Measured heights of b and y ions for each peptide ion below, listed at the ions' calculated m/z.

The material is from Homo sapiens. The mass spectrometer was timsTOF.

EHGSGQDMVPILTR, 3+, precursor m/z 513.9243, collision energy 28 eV
389.251 [52] <y(3)>
502.335 [46] <y(4)>
596.242 [50] <b(6)>
599.388 [100] <y(5)>
711.269 [56] <b(7)>
842.310 [49] <b(8)>
941.378 [62] <b(9)>

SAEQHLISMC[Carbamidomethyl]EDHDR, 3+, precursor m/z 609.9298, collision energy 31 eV
416.156 [100] <y(6) 2+>
427.205 [97] <y(3)>
481.676 [67] <y(7) 2+>
525.192 [97] <y(8) 2+>
542.232 [90] <y(4)>
553.237 [77] <b(5)>
666.321 [78] <b(6)>
671.274 [33] <y(5)>
706.806 [45] <y(11) 2+>
770.835 [76] <y(12) 2+>
779.405 [36] <b(7)>
831.305 [80] <y(6)>
835.357 [38] <y(13) 2+>
866.437 [54] <b(8)>
962.345 [67] <y(7)>
1049.378 [37] <y(8)>

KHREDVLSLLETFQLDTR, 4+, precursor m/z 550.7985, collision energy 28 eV
276.167 [87] <y(2)>
390.206 [54] <y(6) 2+>
391.194 [99] <y(3)>
483.262 [61] <b(8) 2+>
504.278 [90] <y(4)>
539.804 [89] <b(9) 2+>
596.346 [61] <b(10) 2+>
632.336 [100] <y(5)>
666.332 [54] <b(5)>
779.405 [61] <y(6)>
878.484 [37] <b(7)>
880.452 [67] <y(7)>
965.516 [80] <b(8)>

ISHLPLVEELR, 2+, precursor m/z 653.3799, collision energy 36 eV
288.203 [11] <y(2)>
338.182 [37] <b(3)>
417.246 [2] <y(3)>
451.266 [25] <b(4)>
546.288 [5] <y(4)>
548.319 [6] <b(5)>
645.357 [2] <y(5)>
758.441 [5] <y(6)>
760.472 [7] <b(7)>
855.493 [100] <y(7)>
889.514 [6] <b(8)>
968.578 [16] <y(8)>
1018.557 [6] <b(9)>
1105.636 [4] <y(9)>
1192.668 [4] <y(10)>

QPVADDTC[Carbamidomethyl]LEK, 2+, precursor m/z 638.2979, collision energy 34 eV
389.239 [26] <y(3)>
549.270 [33] <y(4)>
650.318 [43] <y(5)>
765.345 [41] <y(6)>
880.372 [44] <y(7)>
951.409 [100] <y(8)>
1050.477 [12] <y(9)>

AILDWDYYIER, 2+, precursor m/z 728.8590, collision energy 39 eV
185.128 [38] <b(2)>
298.213 [52] <b(3)>
304.162 [12] <y(2)>
413.239 [36] <b(4)>
417.246 [23] <y(3)>
580.309 [41] <y(4)>
743.372 [33] <y(5)>
858.399 [49] <y(6)>
1040.472 [5] <b(8)>
1044.479 [100] <y(7)>
1159.505 [32] <y(8)>
1272.589 [4] <y(9)>